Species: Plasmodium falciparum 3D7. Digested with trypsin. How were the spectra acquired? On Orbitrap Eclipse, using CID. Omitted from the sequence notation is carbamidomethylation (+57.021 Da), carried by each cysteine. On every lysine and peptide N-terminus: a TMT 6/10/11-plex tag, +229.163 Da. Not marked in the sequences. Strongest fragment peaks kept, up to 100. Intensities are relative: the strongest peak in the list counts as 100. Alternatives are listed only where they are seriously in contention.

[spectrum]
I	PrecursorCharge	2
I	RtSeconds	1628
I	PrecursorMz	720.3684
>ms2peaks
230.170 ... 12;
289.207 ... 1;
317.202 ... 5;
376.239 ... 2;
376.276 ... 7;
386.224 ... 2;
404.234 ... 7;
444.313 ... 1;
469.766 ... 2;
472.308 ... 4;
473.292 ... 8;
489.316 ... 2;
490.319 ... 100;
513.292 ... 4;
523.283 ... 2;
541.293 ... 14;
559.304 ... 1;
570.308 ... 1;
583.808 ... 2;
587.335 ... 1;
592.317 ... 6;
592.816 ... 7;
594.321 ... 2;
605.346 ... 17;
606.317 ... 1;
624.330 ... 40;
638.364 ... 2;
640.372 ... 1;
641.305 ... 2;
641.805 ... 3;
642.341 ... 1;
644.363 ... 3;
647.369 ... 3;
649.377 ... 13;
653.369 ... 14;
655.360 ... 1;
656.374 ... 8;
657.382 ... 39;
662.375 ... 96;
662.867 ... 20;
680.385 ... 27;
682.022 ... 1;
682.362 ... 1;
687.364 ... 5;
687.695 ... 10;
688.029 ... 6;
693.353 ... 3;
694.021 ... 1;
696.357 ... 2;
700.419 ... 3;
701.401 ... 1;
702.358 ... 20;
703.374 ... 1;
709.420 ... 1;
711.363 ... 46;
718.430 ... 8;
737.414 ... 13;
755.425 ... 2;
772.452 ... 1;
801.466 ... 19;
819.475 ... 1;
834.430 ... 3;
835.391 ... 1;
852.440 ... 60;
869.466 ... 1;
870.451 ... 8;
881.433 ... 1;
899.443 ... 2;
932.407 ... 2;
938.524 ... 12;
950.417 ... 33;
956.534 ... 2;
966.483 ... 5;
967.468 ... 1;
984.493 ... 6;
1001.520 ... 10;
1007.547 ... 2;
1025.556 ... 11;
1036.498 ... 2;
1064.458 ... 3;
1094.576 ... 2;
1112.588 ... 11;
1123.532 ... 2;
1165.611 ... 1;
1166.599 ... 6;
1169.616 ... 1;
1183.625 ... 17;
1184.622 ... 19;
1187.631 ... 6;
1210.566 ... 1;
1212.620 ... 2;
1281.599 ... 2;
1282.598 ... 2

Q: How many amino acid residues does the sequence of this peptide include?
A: The peptide is 8 residues long.

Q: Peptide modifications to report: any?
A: Yes. What should be reported: phosphorylation on T4.

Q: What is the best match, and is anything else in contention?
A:
#1 SSHT[+79.9663]LDNK | 99%

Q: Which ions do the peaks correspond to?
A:
* 376.276 = y(1)
* 490.319 = y(2)
* 605.346 = y(3)
* 718.430 = y(4)
* 899.443 = y(5)
* 1036.498 = y(6)
* 1123.532 = y(7)
* 317.202 = b(1)
* 404.234 = b(2)
* 541.293 = b(3)
* 835.391 = b(5)
* 950.417 = b(6)
* 1064.458 = b(7)
* 472.308 = y(2)-H2O
* 473.292 = y(2)-NH3
* 587.335 = y(3)-H2O
* 700.419 = y(4)-H2O
* 701.401 = y(4)-NH3
* 801.466 = y(5)-H3PO4
* 881.433 = y(5)-H2O
* 938.524 = y(6)-H3PO4
* 469.766 = y(6)-H3PO4²⁺
* 1025.556 = y(7)-H3PO4
* 386.224 = b(2)-H2O
* 523.283 = b(3)-H2O
* 624.330 = b(4)-H3PO4
* 737.414 = b(5)-H3PO4
* 852.440 = b(6)-H3PO4
* 932.407 = b(6)-H2O
* 966.483 = b(7)-H3PO4
* 289.207 = a(1)
* 376.239 = a(2)
* 711.363 = precursor-H2O²⁺
* 230.170 = intact tag

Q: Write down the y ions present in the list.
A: y1, y2, y3, y4, y5, y6 and y7.

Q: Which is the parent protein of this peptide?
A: RNA-binding protein musashi, putative (PF3D7_0916700, Q8I2Y5), residues 200 to 207.

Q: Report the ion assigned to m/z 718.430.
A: mz=718.430; ion=y(4); description=the last 4 residues (LDNK), charge 1+

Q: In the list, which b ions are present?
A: b1, b2, b3, b5, b6 and b7.